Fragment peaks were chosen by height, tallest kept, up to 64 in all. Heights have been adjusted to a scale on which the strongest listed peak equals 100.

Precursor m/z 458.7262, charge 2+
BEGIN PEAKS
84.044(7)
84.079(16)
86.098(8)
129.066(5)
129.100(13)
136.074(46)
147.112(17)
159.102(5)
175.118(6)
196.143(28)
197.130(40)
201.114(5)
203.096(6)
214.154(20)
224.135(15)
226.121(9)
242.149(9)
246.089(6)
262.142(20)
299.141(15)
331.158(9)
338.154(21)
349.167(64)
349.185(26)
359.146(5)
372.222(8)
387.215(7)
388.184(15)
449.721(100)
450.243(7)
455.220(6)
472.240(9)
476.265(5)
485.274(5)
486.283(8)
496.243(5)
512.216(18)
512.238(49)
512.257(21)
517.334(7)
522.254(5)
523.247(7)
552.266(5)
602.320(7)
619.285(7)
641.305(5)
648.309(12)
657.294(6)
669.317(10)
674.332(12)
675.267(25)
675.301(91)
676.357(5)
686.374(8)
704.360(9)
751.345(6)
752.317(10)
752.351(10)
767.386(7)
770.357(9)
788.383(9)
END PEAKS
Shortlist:
- QIYYSDK (0.90)
Elemental formula: C42H61N9O14 | Monoisotopic mass: 915.4338 Da | Mass error: +4.4 ppm | Explained intensity: 55% | Backbone bonds with an ion: 6 of 6 | Stretches of unproven order: none
Peak identities:
  147.112 y1
  262.142 y2
  349.167 y3
  512.238 y4
  675.301 y5
  338.154 y5^2
  788.383 y6
  242.149 b2
  331.158 y3-H2O
  657.294 y5-H2O
  770.357 y6-H2O
  224.135 b2-H2O
  388.184 b3-NH3
  752.317 b6-H2O
  214.154 a2
  449.721 precursor-H2O^2
  84.044 imm Q-NH3
  86.098 imm L/I
  136.074 imm Y

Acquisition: The sample comes from Homo sapiens. Shotgun proteome profiling of a human induced pluripotent stem cell line using a long monolithic silica C18 column without prefractionation. Replicate injections were measured to build a protein database; no experimental comparison is designed. Protease: trypsin. Data were collected on TripleTOF 5600.